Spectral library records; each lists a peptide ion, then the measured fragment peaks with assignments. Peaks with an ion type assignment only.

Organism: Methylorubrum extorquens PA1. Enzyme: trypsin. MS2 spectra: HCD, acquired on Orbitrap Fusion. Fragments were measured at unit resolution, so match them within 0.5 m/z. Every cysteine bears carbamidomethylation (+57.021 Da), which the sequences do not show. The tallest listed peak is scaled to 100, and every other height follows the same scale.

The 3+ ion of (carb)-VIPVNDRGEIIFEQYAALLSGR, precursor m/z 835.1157
{1124.93, 100%} [y20²⁺]
{545.36, 37%} [y5]
{319.24, 28%} [y3]
{850.53, 23%} [y8]
{120.11, 22%} [Imm-F]
{687.47, 22%} [y7]
{616.36, 20%} [y6 or b11-H2O²⁺]
{432.36, 20%} [y4]
{829.32, 20%} [precursor-H2O³⁺]
{143.08, 16%} [b1]
{851.63, 13%} [y8 M+1]
Match confidence: 0.85